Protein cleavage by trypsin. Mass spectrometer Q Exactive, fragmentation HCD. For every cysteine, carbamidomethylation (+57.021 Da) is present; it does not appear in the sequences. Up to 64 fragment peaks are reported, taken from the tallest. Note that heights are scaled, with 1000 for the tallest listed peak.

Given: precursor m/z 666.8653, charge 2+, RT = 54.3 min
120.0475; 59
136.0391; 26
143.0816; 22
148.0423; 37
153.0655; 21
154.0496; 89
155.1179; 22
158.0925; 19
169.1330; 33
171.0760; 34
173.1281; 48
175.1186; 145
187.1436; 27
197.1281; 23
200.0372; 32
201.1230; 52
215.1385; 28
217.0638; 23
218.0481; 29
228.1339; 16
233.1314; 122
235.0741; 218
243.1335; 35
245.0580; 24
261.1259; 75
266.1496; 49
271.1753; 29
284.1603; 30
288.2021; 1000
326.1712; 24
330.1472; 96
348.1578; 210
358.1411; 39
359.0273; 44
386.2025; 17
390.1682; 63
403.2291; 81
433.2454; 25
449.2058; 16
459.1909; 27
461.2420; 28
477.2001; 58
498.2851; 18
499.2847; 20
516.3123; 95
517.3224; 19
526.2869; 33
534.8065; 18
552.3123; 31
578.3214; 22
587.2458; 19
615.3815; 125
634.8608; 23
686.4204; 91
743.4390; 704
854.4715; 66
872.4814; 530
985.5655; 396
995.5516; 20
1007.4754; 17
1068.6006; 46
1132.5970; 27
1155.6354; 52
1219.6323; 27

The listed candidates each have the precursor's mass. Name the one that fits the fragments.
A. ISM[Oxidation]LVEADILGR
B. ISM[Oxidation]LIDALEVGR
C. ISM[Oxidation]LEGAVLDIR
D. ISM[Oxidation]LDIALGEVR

Answer: C
Tally of matched b and y ions: 8 for A, 8 for B, 14 for C and 9 for D.

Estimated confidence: 99%
Peak annotations: 288.2021 [y2], 743.4390 [y7], 872.4814 [y8], 985.5655 [y9], 235.0741 [int. SM[Oxidation]], 348.1578 [b3], 175.1186 [y1], 615.3815 [y5], 233.1314 [int. M[Oxidation]L-CO], 330.1472 [b3-H2O], 516.3123 [y4], 686.4204 [y6], 403.2291 [y3], 261.1259 [int. M[Oxidation]L], 854.4715 [y8-H2O], 390.1682 [int. M[Oxidation]LE], 477.2001 [int. SM[Oxidation]LE], 1155.6354 [y11-CH4SO], 201.1230 [b2], 173.1281 [a2], 1068.6006 [y10-CH4SO], 243.1335 [int. LE], 526.2869 [b5-CH4SO], 284.1603 [b3-CH4SO], 271.1753 [y2-NH3], 215.1385 [int. LE-CO], 461.2420 [b4], 1219.6323 [y11], 1132.5970 [y10], 433.2454 [a4], 217.0638 [int. SM[Oxidation]-H2O], 634.8608 [prec-CH4SO(2+)], 499.2847 [y4-NH3], 158.0925 [y1-NH3], 386.2025 [y3-NH3], 228.1339 [int. GAV]